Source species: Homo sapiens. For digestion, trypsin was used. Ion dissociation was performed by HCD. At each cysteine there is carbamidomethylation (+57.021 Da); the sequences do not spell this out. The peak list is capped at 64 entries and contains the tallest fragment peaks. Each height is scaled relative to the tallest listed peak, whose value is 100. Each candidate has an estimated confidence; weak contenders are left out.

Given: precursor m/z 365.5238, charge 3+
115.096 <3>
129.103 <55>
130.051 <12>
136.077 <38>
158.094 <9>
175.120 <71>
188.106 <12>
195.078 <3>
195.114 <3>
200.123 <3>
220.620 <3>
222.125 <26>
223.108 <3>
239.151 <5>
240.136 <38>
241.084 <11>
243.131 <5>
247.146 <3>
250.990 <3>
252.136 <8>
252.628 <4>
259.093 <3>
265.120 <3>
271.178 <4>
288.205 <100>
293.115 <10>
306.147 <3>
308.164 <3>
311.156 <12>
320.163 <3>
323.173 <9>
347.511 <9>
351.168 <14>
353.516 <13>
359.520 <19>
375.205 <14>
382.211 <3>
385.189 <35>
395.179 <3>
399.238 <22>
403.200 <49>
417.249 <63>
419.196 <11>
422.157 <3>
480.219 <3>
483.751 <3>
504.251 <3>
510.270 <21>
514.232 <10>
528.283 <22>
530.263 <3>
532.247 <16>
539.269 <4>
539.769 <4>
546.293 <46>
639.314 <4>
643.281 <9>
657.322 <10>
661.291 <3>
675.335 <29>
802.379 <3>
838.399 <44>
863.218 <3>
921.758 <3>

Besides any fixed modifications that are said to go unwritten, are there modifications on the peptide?
Nope.

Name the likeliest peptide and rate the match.
QKYEEEIR (high)

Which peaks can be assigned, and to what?
| m/z | ion |
|---|---|
| 288.205 | y(2) |
| 175.120 | y(1) |
| 417.249 | y(3) |
| 403.200 | b(3)-NH3 |
| 546.293 | y(4) |
| 838.399 | y(6) |
| 240.136 | b(2)-NH3 |
| 136.077 | imm(Y) |
| 675.335 | y(5) |
| 399.238 | y(3)-H2O |
| 528.283 | y(4)-H2O |
| 359.520 | precursor-H2O³⁺ |
| 532.247 | b(4)-NH3 |
| 241.084 | int. EE-H2O |
| 657.322 | y(5)-H2O |
| 293.115 | int. YE |
| 158.094 | y(1)-NH3 |
| 239.151 | b(2)-H2O |
| 271.178 | y(2)-NH3 |
| 661.291 | b(5)-NH3 |
| 200.123 | y(3)-H2O²⁺ |
| 483.751 | y(7)²⁺ |
| 422.157 | int. YEE |
| 259.093 | int. EE |
| 265.120 | int. YE-CO |
| 395.179 | b(6)-H2O²⁺ |